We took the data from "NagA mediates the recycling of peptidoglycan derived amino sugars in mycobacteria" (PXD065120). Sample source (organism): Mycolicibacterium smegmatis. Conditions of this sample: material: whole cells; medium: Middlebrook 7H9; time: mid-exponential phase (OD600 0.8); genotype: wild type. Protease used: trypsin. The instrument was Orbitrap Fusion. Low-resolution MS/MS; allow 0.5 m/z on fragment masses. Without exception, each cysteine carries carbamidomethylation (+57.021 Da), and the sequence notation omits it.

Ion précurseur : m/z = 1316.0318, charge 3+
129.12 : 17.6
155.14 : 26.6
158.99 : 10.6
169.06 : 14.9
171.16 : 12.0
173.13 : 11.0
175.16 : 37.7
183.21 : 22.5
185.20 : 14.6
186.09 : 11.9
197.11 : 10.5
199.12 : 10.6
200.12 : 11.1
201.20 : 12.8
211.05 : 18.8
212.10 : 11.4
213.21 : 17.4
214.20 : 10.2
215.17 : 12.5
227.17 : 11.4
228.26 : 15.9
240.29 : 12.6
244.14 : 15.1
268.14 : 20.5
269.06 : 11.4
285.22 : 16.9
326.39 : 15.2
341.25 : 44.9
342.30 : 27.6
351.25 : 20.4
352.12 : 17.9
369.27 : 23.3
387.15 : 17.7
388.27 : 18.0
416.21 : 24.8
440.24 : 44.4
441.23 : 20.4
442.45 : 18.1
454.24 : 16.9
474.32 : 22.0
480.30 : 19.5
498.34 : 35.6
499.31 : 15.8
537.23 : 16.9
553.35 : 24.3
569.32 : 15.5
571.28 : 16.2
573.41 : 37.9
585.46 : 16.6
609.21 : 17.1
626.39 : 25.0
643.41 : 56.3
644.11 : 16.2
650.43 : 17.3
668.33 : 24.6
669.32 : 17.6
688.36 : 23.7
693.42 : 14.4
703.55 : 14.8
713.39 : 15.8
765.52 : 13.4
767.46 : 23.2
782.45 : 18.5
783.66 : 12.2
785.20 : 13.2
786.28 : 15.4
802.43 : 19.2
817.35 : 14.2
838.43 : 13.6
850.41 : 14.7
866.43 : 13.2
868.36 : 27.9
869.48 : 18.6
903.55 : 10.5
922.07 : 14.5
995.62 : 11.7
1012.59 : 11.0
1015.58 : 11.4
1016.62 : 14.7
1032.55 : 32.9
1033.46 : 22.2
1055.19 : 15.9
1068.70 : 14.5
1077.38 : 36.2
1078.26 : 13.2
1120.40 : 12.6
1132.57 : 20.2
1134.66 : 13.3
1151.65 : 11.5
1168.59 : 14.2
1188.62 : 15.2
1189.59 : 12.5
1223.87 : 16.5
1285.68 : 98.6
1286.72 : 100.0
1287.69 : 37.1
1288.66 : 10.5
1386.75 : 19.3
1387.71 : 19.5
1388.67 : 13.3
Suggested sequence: LVQVLDNPTTSPFGNPIPGLTELGVTPGVNTEDVSLVR
Match probability: 0.90
Other possibilities: none
Chemical formula: C175H285N45O58 | Mass error: +0.0 ppm | Intensity explained: 40% | Bond coverage: 18 of 37 | Protein: Iron-dependent repressor IdeR (ideR, I7G7B5) | Location: 116-153 | Neutral mass: 3945.074 Da | Residues whose order the peaks leave open: L1-V2, P8-S11, P12-I17, P18-V25, G28-V29, N30-T31, L36-V37
Assignments:
1286.72	y12 iso1
1285.68	y12
643.41	y12²⁺
341.25	b3
440.24	b4
573.41	y5
175.16	y1
1077.38	y21²⁺
1032.55	y9
668.33	b6
553.35	b5
688.36	y6
369.27	y3-H2O
1033.46	y9 iso1
474.32	y4
1387.71	y13 iso1
1386.75	y13
782.45	b7
387.15	y3
213.21	b2
650.43	b6-H2O
1188.62	y11
185.20	a2
817.35	y7
1168.59	b11
1189.59	y11 iso1